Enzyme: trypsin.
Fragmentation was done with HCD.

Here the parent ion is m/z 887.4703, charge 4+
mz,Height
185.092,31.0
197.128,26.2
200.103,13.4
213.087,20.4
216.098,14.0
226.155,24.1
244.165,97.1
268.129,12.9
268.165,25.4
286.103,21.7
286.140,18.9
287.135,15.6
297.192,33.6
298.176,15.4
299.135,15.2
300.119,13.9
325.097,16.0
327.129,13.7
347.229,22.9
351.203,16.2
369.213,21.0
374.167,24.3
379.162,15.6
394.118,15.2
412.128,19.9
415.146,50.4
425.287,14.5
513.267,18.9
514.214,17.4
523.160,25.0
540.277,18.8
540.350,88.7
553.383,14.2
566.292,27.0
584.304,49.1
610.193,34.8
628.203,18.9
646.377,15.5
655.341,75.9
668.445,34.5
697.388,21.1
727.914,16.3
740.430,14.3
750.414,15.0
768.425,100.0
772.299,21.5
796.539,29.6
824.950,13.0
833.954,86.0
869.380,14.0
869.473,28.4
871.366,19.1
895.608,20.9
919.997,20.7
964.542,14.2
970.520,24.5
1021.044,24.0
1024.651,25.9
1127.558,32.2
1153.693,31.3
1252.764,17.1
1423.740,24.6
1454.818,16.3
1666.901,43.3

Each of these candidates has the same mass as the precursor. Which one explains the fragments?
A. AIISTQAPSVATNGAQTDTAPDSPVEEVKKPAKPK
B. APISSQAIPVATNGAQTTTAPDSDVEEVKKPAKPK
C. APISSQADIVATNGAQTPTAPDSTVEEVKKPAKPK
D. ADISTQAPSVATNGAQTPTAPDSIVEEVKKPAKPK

APISSQAIPVATNGAQTTTAPDSDVEEVKKPAKPK, choice B.

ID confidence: 99%
Fragment ions: 768.43 [b8+]; 244.17 [y2+]; 540.35 [y5+]; 833.95 [y15++]; 655.34 [b7+]; 415.15 [internal PDSD]; 584.30 [b6+]; 1666.90 [y15+]; 668.45 [y6+]; 297.19 [internal KPA]; 1153.69 [y10+]; 185.09 [internal PD-CO]; 796.54 [y7+]; 869.47 [y16++]; 566.29 [b6-H2O+]; 197.13 [internal PV]; 1024.65 [y9+]; 268.17 [internal PVA]; 970.52 [y18++]; 374.17 [internal SSQA]; 226.16 [y2-H2O+]; 1021.04 [y19++]; 369.21 [b4+]; 895.61 [y8+]; 920.00 [y17++]; 213.09 [internal PD]; 513.27 [internal PISSQ]; 540.28 [internal PVATNG]; 514.21 [internal PDSDV]; 1252.76 [y11+]; 1454.82 [y13+]; 727.91 [y13++]; 351.20 [b4-H2O+]; 287.14 [internal SQA]; 298.18 [internal PIS]; 750.41 [b8-H2O+]; 425.29 [y4-H2O+]; 740.43 [a8+]; 964.54 [b10+]; 216.10 [internal SQ]; 300.12 [internal PDS]; 200.10 [internal QA]; 824.95 [y15-H2O++]